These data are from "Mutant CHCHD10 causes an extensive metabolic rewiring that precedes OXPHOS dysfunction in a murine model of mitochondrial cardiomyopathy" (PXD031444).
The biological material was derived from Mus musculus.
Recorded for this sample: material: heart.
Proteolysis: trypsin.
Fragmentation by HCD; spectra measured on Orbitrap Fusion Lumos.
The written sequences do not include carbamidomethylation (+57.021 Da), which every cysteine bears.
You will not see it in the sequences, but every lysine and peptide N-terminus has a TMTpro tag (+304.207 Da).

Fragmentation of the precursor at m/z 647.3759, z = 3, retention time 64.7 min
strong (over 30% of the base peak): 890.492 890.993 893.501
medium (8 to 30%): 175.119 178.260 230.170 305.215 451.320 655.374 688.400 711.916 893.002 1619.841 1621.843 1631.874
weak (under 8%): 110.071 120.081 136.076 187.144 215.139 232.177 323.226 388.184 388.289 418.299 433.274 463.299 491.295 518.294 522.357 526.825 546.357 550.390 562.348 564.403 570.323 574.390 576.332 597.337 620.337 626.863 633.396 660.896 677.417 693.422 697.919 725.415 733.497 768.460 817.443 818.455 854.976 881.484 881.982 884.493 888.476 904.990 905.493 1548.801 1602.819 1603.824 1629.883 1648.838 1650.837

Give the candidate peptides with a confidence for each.
WEKAEGILTER, probability 0.99

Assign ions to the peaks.
y1 175.119
intact tag 305.215
y3-NH3 388.184
a1 463.299
b1 491.295
y4 518.294
b3++ 526.825
b4++ 562.348
b2 620.337
b5++ 626.863
b6++ 655.374
y9++ 660.896
y6 688.400
b7++ 711.916
y10++ 725.415
b8++ 768.460
y7 817.443
y8 888.476